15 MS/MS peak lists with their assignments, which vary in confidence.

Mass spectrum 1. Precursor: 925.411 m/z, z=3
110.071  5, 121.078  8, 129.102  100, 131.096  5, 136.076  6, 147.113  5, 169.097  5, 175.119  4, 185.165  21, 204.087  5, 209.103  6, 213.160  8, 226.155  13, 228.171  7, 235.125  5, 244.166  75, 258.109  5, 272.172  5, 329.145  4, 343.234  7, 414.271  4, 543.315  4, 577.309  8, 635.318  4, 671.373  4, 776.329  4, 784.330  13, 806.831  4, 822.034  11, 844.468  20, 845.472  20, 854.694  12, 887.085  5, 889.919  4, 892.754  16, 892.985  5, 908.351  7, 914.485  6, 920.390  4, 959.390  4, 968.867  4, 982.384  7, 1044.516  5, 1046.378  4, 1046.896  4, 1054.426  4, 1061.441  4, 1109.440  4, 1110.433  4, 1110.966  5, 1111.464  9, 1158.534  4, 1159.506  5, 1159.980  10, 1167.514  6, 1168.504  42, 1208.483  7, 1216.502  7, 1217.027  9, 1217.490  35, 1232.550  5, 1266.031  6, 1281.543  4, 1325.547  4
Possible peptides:
1. LVKPEATVHEDDDS(ph)DEGWQEAVPK	high, 98%
Interpreted peaks:
  147.113 y1
  244.166 y2
  343.234 y3
  414.271 y4
  543.315 y5
  671.373 y6
  1158.534 y10
  1325.547 y11
  968.867 y16++
  1217.490 y21++
  1281.543 y22++
  854.694 y22+++
  213.160 b2
  959.390 b17++
  1216.502 b21++
  1266.031 b22++
  129.102 y1-H2O
  226.155 y2-H2O
  1168.504 y21-H3PO4++
  1208.483 y21-H2O++
  1232.550 y22-H3PO4++
  1167.514 b21-H3PO4++
  185.165 a2
  892.754 prec-H3PO4+++
  228.171 VK internal
  258.109 QE internal
  329.145 QEA internal
  635.318 PEATVH internal
  110.071 Imm-H

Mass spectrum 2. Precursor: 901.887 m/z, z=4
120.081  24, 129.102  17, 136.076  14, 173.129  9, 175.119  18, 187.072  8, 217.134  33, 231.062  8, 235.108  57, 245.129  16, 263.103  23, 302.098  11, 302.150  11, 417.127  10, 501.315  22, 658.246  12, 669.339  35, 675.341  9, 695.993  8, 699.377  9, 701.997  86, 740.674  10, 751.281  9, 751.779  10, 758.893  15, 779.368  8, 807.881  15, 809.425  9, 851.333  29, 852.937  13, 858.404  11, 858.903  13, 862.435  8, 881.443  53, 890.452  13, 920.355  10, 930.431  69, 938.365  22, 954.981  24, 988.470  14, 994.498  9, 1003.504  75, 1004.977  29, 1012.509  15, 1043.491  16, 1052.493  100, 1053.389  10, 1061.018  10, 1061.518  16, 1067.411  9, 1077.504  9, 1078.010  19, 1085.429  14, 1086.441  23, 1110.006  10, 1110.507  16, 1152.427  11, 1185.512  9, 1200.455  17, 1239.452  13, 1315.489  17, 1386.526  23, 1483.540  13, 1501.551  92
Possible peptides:
1. DFSGSHGYSFDDADPFGSTGPFKVSSDES(ph)PTKR	fairly high, 90%
Interpreted peaks:
  175.119 y1
  501.315 y4
  1086.441 y9
  1185.512 y10
  779.368 y13++
  807.881 y14++
  858.404 y15++
  930.431 y17++
  1052.493 y19++
  701.997 y19+++
  1110.006 y20++
  263.103 b2
  851.333 b8
  938.365 b9
  1085.429 b10
  1200.455 b11
  1315.489 b12
  658.246 b12++
  1386.526 b13
  1501.551 b14
  751.281 b14++
  699.377 y6-H3PO4
  988.470 y9-H3PO4
  758.893 y14-H3PO4++
  852.937 y16-H3PO4++
  881.443 y17-H3PO4++
  954.981 y18-H3PO4++
  1003.504 y19-H3PO4++
  1043.491 y19-H2O++
  1061.018 y20-H3PO4++
  920.355 b9-H2O
  1483.540 b14-H2O
  235.108 a2
  187.072 DA internal
  217.134 PF-CO internal
  231.062 DD internal
  245.129 PF internal
  302.098 DDA internal
  302.150 PFG internal
  417.127 DDAD internal
  120.081 Imm-F
  136.076 Imm-Y
  751.779 b14++ isotope
  858.903 y15++ isotope
  1061.518 y20-H3PO4++ isotope
  1110.507 y20++ isotope

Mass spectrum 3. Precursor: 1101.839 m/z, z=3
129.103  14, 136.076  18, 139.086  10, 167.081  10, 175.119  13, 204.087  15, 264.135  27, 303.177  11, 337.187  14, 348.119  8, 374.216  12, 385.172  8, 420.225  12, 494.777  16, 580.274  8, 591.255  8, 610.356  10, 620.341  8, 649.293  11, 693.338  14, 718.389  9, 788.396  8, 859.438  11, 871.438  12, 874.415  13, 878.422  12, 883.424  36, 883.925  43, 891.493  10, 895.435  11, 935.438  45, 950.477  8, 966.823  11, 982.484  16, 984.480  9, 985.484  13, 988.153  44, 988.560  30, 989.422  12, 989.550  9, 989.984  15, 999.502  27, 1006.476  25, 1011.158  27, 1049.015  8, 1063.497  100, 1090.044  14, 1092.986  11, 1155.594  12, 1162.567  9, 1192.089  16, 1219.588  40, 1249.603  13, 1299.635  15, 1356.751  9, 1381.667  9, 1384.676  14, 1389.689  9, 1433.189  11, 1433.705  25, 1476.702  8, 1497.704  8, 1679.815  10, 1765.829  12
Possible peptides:
1. SSS(ph)PPGNVDGFSIGKSETSGLGVGAGGQM(ox)TAAQR	low, 60%
2. SS(ph)SPPGNVDGFSIGKSETSGLGVGAGGQM(ox)TAAQR	very low, 25%
3. S(ph)SSPPGNVDGFSIGKSETSGLGVGAGGQM(ox)TAAQR	very low, 15%
Interpreted peaks (first sequence):
  175.119 y1
  303.177 y2
  374.216 y3
  693.338 y6
  878.422 y8
  935.438 y9
  1006.476 y10
  1063.497 y11
  1162.567 y12
  1219.588 y13
  1389.689 y15
  989.984 y21++
  1090.044 y23++
  1192.089 y25++
  1249.603 y26++
  1384.676 y29++
  1433.189 y30++
  988.153 y31+++
  871.438 y9-CH4SO
  999.502 y11-CH4SO
  1155.594 y13-CH4SO
  580.274 PPGNVD internal
  1433.705 y30++ isotope

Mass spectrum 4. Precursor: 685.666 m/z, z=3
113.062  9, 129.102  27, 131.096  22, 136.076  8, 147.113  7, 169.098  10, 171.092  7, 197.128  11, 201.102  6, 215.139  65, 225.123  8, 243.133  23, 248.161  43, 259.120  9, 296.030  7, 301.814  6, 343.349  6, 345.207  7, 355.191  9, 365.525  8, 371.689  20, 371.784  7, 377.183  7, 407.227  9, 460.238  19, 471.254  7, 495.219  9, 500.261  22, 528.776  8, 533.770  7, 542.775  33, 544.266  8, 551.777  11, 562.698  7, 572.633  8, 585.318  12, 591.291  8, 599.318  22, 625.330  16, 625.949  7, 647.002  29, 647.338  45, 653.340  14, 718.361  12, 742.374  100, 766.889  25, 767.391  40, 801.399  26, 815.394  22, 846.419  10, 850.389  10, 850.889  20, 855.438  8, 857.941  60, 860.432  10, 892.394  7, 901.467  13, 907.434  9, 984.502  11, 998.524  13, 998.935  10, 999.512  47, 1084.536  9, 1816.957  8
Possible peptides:
1. EIIS(ph)PGEHKEIPANPDTK	high, 99%
Interpreted peaks:
  147.113 y1
  248.161 y2
  460.238 y4
  742.374 y7
  371.689 y7++
  984.502 y9
  625.330 y11++
  718.361 y13++
  766.889 y14++
  850.389 y15++
  243.133 b2
  129.102 y1-H2O
  801.399 y15-H3PO4++
  857.941 y16-H3PO4++
  225.123 b2-H2O
  551.777 b10-H3PO4++
  215.139 a2
  169.098 PA internal
  495.219 PANPD internal
  767.391 y14++ isotope
  850.889 y15++ isotope

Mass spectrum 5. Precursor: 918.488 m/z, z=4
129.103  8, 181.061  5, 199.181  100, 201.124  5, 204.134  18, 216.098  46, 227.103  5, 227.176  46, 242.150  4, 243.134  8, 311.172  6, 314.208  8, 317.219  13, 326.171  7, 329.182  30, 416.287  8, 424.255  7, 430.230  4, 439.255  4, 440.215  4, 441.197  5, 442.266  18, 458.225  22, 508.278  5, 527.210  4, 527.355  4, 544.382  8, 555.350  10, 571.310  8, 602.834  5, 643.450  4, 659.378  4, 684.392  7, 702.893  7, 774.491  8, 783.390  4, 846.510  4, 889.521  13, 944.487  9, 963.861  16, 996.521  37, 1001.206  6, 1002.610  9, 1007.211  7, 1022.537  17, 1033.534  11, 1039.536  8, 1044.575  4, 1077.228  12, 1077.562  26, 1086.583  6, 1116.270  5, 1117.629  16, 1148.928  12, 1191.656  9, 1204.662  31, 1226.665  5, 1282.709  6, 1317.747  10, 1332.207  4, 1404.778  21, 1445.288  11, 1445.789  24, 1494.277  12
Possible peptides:
1. IISQLEPEVLS(ph)PIKPADDQLSLSDLDMVKVIGK	high, 99%
Interpreted peaks:
  204.134 y2
  317.219 y3
  416.287 y4
  544.382 y5
  643.450 y6
  774.491 y7
  889.521 y8
  1002.610 y9
  1117.629 y10
  1204.662 y11
  602.834 y11++
  1317.747 y12
  659.378 y12++
  1404.778 y13
  702.893 y13++
  1022.537 y19++
  1086.583 y20++
  1191.656 y22++
  1494.277 y27++
  996.521 y27+++
  1039.536 y28+++
  1077.228 y29+++
  1148.928 y31+++
  227.176 b2
  314.208 b3
  442.266 b4
  555.350 b5
  684.392 b6
  129.103 y1-H2O
  527.355 y5-NH3
  1282.709 y24-H3PO4++
  1445.288 y27-H3PO4++
  424.255 b4-H2O
  199.181 a2
  201.124 IS internal
  216.098 SQ internal
  227.103 EP internal
  242.150 QL internal
  243.134 LE internal
  311.172 ISQ-H2O internal
  326.171 PEV internal
  329.182 ISQ internal
  439.255 PEVL internal
  458.225 SQLE internal
  527.210 PADDQ internal
  1077.562 y29+++ isotope
  1445.789 y27-H3PO4++ isotope

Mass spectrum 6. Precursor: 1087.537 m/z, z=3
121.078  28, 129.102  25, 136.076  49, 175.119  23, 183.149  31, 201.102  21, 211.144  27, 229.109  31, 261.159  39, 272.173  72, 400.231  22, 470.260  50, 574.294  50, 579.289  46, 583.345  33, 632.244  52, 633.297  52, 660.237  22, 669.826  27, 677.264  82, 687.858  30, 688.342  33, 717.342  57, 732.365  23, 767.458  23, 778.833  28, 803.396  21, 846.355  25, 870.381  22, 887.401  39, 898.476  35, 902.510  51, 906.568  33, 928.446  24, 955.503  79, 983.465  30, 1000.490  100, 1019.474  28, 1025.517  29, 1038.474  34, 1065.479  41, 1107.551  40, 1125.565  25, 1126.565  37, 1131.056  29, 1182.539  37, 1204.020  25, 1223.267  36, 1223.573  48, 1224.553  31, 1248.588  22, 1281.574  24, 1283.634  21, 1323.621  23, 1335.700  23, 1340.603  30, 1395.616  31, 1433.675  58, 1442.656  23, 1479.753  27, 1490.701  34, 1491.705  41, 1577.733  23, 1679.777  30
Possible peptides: no confident match

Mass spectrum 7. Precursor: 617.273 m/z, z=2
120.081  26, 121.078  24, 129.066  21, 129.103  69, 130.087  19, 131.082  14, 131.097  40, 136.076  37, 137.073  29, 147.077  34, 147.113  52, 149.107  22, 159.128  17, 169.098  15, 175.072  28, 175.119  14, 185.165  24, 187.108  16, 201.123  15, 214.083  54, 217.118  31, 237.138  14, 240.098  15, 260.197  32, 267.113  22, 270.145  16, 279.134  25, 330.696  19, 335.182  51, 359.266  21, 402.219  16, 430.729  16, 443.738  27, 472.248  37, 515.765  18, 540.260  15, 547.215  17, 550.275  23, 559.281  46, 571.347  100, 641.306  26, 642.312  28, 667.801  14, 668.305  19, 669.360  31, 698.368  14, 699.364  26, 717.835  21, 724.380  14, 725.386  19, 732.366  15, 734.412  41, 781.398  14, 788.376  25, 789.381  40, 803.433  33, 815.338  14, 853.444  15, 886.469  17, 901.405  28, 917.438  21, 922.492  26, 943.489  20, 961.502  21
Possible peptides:
1. SSGTS(ph)YPDVLK	fairly high, 95%
Interpreted peaks:
  147.113 y1
  260.197 y2
  359.266 y3
  571.347 y5
  734.412 y6
  901.405 y7
  175.072 b2
  129.103 y1-H2O
  130.087 y1-NH3
  803.433 y7-H3PO4
  402.219 y7-H3PO4++
  961.502 y9-H3PO4
  214.083 b3-H2O
  147.077 a2
  136.076 Imm-Y

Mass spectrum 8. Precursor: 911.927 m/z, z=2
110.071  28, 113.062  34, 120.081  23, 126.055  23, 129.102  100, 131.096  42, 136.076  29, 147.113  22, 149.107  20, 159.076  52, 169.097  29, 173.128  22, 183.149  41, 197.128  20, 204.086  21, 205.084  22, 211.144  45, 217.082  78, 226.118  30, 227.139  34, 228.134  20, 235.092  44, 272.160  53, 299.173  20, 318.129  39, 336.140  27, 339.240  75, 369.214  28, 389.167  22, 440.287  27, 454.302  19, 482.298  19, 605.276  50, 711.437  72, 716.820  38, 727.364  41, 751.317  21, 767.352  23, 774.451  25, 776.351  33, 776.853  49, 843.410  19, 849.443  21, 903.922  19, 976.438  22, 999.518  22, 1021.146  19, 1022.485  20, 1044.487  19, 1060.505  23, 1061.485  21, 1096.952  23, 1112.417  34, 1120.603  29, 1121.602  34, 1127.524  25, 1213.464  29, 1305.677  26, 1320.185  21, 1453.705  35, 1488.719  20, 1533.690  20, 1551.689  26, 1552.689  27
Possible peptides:
1. SALPLKTPENS(ph)PTATDT	high, 98%
Interpreted peaks:
  235.092 y2
  336.140 y3
  605.276 y6
  1112.417 y10
  1213.464 y11
  1551.689 y14
  776.351 y14++
  159.076 b2
  272.160 b3
  369.214 b4
  482.298 b5
  711.437 b7
  217.082 y2-H2O
  318.129 y3-H2O
  389.167 y4-H2O
  1453.705 y14-H3PO4
  1533.690 y14-H2O
  727.364 y14-H3PO4++
  767.352 y14-H2O++
  1120.603 b11-H3PO4
  454.302 a5
  339.240 PLK internal
  440.287 PLKT internal
  776.853 y14++ isotope
  1121.602 b11-H3PO4 isotope
  1552.689 y14 isotope

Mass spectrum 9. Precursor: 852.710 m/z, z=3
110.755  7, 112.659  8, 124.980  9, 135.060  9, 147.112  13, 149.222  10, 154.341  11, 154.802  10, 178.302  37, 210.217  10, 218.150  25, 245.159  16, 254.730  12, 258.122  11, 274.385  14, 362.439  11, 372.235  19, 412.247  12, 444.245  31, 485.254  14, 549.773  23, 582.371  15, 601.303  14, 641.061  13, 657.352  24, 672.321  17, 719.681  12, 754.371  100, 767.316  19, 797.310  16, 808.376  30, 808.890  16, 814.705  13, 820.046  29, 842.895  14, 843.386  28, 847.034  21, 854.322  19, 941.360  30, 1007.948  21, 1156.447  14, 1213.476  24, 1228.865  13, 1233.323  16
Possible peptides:
1. RSKPIEEEETGSGSQSGGES(ph)PEAK	fairly high, 95%
2. RSKPIEEEETGSGSQS(ph)GGESPEAK	very low, 5%
Interpreted peaks (first sequence):
  147.112 y1
  218.150 y2
  444.245 y4
  797.310 y7
  854.322 y8
  941.360 y9
  1156.447 y11
  1213.476 y12
  372.235 b3
  582.371 b5
  485.254 b8++
  549.773 b9++
  672.321 b12++
  808.376 b15++
  843.386 y9-H3PO4
  842.895 b16-H2O++
  1007.948 b20-H3PO4++
  820.046 prec-H3PO4+++
  847.034 prec-NH3+++
  808.890 b15++ isotope

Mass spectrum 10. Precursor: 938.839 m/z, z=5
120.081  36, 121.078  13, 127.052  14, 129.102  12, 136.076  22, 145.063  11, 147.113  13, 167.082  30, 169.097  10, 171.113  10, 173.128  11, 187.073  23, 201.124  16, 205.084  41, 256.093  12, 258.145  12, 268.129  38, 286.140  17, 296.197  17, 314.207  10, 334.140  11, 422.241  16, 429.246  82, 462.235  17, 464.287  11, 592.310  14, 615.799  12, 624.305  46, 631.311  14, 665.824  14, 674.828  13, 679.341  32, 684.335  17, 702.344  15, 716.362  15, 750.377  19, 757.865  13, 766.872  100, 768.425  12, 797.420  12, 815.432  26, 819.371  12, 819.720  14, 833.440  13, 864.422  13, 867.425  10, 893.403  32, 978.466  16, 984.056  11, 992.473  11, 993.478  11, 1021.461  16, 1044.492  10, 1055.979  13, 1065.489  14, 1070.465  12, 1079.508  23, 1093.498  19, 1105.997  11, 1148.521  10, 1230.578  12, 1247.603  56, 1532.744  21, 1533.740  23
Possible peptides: unassigned

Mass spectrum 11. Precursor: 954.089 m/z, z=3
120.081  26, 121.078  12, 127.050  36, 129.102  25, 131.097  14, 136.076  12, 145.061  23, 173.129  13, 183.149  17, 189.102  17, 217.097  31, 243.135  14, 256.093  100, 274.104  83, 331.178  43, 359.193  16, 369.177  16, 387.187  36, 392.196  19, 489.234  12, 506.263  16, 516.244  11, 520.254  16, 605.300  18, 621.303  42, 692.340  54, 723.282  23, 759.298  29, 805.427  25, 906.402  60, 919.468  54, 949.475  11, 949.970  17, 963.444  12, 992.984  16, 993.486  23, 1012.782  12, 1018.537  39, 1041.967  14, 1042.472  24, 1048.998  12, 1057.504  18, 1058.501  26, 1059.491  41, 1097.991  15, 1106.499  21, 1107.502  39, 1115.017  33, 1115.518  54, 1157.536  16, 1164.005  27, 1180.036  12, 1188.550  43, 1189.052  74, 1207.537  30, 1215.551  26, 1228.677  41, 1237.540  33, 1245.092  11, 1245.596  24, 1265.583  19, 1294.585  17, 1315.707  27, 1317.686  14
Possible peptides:
1. GSELFDESNS(ph)DHFSPIVNLATQNMK	low, 45%
2. GSELFDESNSDHFS(ph)PIVNLATQNMK	low, 40%
3. GSELFDES(ph)NSDHFSPIVNLATQNMK	very low, 10%
Interpreted peaks (first sequence):
  392.196 y3
  520.254 y4
  621.303 y5
  692.340 y6
  805.427 y7
  919.468 y8
  1018.537 y9
  1228.677 y11
  1315.707 y12
  1041.967 y18++
  1106.499 y19++
  1164.005 y20++
  1237.540 y21++
  145.061 b2
  274.104 b3
  387.187 b4
  129.102 y1-H2O
  992.984 y18-H3PO4++
  1057.504 y19-H3PO4++
  1115.017 y20-H3PO4++
  1188.550 y21-H3PO4++
  1245.092 y22-H3PO4++
  127.050 b2-H2O
  256.093 b3-H2O
  369.177 b4-H2O
  516.244 b5-H2O
  359.193 a4
  243.135 EL internal
  120.081 Imm-F
  993.486 y18-H3PO4++ isotope
  1042.472 y18++ isotope
  1115.518 y20-H3PO4++ isotope
  1189.052 y21-H3PO4++ isotope
  1245.596 y22-H3PO4++ isotope

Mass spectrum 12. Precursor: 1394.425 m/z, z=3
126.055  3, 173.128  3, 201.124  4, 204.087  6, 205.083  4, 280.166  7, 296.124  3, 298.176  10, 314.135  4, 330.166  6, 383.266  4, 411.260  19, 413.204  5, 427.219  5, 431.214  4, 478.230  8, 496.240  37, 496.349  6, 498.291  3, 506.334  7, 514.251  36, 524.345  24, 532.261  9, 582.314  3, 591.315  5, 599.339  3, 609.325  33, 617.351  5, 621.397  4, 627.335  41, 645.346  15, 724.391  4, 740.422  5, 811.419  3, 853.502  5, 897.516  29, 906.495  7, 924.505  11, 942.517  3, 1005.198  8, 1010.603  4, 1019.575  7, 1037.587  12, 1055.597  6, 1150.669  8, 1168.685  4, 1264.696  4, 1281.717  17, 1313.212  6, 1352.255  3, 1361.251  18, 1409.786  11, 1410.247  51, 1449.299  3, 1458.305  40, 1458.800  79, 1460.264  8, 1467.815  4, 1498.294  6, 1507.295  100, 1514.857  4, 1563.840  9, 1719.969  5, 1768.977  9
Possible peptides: no peptide assigned

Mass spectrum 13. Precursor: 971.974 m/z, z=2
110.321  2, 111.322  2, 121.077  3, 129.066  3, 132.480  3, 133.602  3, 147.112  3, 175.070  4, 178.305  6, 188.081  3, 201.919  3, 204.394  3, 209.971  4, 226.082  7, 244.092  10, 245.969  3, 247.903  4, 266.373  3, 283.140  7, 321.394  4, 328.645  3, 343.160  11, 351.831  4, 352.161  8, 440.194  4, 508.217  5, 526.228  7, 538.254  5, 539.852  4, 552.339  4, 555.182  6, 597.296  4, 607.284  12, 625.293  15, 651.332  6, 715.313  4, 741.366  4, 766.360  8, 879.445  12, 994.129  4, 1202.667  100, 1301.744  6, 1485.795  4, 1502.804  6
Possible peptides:
1. SSS(ph)VNSVPLILDIEDFK	medium, 65%
2. S(ph)SSVNSVPLILDIEDFK	very low, 20%
3. SS(ph)SVNSVPLILDIEDFK	very low, 10%
Interpreted peaks (first sequence):
  147.112 y1
  538.254 y4
  651.332 y5
  766.360 y6
  879.445 y7
  1202.667 y10
  1301.744 y11
  1502.804 y13
  175.070 b2
  555.182 b5
  1485.795 y13-NH3
  244.092 b3-H3PO4
  343.160 b4-H3PO4
  552.339 PLILD internal

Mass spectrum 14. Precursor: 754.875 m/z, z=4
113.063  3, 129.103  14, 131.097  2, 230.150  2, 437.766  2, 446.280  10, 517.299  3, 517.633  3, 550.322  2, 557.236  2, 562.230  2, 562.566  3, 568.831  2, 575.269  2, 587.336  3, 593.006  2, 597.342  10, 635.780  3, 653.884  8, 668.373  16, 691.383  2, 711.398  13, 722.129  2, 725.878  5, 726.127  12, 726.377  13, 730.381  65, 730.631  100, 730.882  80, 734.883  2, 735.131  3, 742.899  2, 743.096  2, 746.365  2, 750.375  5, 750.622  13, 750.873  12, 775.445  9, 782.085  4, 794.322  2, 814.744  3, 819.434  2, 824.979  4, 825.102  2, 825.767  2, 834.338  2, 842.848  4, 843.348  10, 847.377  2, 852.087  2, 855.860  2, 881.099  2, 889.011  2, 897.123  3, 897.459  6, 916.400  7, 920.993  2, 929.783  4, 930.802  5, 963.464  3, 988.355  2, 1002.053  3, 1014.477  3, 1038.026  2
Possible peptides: no reliable match

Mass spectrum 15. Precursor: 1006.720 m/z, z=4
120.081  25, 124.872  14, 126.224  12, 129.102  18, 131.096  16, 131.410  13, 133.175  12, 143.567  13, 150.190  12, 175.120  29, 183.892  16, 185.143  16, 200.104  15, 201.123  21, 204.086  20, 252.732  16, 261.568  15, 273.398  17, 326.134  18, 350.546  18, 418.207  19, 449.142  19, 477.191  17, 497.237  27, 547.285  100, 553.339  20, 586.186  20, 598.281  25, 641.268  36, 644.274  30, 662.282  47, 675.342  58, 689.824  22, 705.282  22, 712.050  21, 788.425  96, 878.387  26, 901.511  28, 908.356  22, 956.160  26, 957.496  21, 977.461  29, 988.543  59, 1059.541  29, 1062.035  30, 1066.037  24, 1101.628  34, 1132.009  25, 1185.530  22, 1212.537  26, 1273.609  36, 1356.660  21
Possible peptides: no confident match

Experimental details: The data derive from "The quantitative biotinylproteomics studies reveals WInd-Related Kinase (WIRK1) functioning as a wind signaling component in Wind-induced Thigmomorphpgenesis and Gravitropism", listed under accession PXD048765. Species of origin: Arabidopsis thaliana. Arabidopsis transgenic plants expressing TurboID alone or fused to MKK1 or MKK2 were grown with biotin and estradiol, given a short wind treatment, and analysed by proximity-labeling biotinylproteomics with 15N/14N metabolic labeling. The aim was to find proteins near MKK1 and MKK2 in wind force signaling. Instrument used: Orbitrap Fusion Lumos.